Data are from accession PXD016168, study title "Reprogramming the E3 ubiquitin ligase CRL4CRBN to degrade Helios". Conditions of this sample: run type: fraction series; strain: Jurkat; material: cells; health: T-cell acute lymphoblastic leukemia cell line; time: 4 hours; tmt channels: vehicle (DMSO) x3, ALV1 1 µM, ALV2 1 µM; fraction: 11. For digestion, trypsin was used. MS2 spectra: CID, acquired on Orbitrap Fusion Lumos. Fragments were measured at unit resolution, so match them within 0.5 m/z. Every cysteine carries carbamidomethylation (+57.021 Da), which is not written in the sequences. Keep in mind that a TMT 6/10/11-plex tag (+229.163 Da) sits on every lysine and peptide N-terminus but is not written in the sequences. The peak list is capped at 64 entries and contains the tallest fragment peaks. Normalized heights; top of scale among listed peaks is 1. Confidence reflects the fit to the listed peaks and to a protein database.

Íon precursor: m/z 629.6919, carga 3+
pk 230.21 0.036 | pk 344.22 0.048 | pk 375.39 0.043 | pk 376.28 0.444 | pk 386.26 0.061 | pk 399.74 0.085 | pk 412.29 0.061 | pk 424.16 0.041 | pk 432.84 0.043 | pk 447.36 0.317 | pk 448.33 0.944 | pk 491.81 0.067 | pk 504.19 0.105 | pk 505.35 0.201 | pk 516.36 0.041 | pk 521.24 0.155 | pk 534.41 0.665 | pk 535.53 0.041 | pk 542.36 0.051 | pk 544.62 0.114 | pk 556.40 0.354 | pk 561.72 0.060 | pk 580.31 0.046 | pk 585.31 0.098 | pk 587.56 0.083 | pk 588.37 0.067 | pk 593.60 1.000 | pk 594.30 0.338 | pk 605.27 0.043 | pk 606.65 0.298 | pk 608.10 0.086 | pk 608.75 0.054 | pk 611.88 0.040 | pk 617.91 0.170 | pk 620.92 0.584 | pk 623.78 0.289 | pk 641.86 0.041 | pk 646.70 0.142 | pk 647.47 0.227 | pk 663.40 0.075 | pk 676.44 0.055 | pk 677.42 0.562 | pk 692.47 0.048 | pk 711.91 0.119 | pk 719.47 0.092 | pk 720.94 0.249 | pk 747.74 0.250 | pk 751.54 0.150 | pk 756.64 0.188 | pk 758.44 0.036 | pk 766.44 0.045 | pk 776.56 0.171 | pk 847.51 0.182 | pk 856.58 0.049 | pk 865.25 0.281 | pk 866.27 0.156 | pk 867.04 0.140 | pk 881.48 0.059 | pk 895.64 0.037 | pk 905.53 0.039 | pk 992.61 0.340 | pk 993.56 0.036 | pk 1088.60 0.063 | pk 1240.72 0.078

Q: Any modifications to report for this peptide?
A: No, none to report.

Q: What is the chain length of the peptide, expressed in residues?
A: Length: 13 residues.

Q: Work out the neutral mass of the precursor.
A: Neutral mass = 3 × (m/z − 1.00728) = 1886.054 Da.

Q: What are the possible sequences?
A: RPPISDSEELSAK (confidence 99%)

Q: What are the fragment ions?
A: 376.28 is y(1), 447.36 is y(2), 534.41 is y(3), 647.47 is y(4), 776.56 is y(5), 905.53 is y(6), 992.61 is y(7), 751.54 is y(12)²⁺, 386.26 is b(1), 580.31 is b(3), 895.64 is b(6), 448.33 is b(6)²⁺, 491.81 is b(7)²⁺, 556.40 is b(8)²⁺, 1240.72 is b(9), 620.92 is b(9)²⁺, 677.42 is b(10)²⁺, 720.94 is b(11)²⁺, 756.64 is b(12)²⁺, 516.36 is y(3)-H2O, 758.44 is y(5)-H2O, 676.44 is b(4)-NH3, 611.88 is b(9)-H2O²⁺, 711.91 is b(11)-H2O²⁺, 623.78 is parent-H2O³⁺, 535.53 is y(3)+i, 993.56 is y(7)+i

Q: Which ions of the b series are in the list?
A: b1, b3, b6, b7, b8, b9, b10, b11 and b12.

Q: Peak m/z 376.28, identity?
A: The peak at m/z 376.28 is the ion y(1), which here means the last residue (K), charge 1+.

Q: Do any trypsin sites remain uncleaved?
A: There are none.